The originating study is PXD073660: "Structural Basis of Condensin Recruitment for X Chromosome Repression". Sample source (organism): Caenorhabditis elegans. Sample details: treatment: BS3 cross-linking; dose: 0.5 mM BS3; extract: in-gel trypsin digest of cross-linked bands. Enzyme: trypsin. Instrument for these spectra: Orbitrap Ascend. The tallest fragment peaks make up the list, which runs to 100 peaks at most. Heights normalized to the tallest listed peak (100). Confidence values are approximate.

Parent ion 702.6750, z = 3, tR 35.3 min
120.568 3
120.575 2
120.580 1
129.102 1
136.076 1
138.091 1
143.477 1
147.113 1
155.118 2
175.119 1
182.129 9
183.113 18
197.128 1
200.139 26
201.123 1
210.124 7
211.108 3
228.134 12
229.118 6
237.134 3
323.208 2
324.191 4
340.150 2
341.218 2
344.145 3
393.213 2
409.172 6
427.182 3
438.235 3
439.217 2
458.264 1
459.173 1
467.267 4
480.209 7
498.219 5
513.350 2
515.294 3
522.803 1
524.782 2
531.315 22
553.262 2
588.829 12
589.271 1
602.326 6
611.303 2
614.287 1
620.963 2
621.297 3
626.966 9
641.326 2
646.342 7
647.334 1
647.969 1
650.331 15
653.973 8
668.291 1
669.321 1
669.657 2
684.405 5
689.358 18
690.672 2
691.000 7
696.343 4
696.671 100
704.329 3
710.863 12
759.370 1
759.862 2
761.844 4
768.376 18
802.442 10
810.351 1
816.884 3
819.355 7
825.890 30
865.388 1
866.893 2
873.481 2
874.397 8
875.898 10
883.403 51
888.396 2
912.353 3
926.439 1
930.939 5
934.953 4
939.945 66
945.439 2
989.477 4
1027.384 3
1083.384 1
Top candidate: QVLDDDEDDGFRSTPLRK (99%)
Chemical formula: C88H140N26O34
Monoisotopic mass: 2105.0025 Da
Precursor mass error: +0.3 ppm
Intensity explained: 69%
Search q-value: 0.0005
From protein: Condensin complex subunit dpy-26 (dpy-26, G5EGE9)
Protein positions: 16-33
Taxon: Caenorhabditis elegans
Precursor neutral mass: 2105.003 Da
Residues whose order the peaks leave open: G10-T14, P15-R17
Assigned peaks: 129.10: y1-H2O | 147.11: y1 | 200.14: a2 | 201.12: int(LD-CO) | 210.12: b2-H2O | 211.11: b2-NH3 | 228.13: b2 | 229.12: int(LD) | 323.21: b3-H2O | 324.19: b3-NH3 | 341.22: b3 | 344.15: int(LDD) | 438.24: b4-H2O | 439.22: b4-NH3 | 459.17: int(LDDD) | 513.35: y4 | 522.80: y9-NH3^2 | 531.32: y9^2 | 553.26: b5-H2O | 588.83: y10^2 | 589.27: y15^3 | 626.97: y16^3 | 646.34: y11^2 | 668.29: b6-H2O | 684.41: y6-NH3 | 696.67: parent-H2O^3 | 710.86: y12^2 | 759.37: y13-H2O^2 | 759.86: y13-NH3^2 | 768.38: y13^2 | 816.88: y14-H2O^2 | 825.89: y14^2 | 874.40: y15-H2O^2 | 883.40: y15^2 | 912.35: b8-H2O | 930.94: y16-H2O^2 | 939.95: y16^2 | 989.48: y17^2 | 1027.38: b9-H2O